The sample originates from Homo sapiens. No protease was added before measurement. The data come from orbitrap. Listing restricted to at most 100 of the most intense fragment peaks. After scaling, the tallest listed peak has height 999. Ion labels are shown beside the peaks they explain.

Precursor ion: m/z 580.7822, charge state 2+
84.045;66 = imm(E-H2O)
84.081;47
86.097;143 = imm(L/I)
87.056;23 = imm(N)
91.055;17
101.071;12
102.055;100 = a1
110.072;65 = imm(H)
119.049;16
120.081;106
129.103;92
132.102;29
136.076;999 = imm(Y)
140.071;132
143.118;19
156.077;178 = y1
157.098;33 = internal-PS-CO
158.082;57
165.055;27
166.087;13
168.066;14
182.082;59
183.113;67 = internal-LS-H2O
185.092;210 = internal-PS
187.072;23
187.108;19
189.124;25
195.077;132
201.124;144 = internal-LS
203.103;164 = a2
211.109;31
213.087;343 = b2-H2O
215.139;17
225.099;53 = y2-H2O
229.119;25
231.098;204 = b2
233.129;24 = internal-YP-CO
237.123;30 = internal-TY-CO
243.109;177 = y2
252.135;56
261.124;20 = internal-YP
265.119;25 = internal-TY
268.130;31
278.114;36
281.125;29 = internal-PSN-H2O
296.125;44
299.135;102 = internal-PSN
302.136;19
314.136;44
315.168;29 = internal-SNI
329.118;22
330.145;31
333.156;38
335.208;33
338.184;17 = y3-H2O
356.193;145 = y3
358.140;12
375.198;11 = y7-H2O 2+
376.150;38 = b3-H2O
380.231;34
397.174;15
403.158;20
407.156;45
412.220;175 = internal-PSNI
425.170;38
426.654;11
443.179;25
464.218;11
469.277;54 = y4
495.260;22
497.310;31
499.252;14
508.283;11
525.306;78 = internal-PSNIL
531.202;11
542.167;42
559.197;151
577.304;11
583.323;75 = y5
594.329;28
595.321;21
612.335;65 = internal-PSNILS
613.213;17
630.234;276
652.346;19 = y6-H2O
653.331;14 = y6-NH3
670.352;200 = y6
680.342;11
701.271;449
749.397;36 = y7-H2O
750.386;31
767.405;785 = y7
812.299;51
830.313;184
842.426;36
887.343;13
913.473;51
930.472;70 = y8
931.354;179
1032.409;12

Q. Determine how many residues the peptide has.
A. Residue count: 10.

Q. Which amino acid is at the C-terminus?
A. H = histidine.

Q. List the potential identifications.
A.
#1 ETYPSNILSH [almost certain]

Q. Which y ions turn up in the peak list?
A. y1, y2, y3, y4, y5, y6, y7 and y8.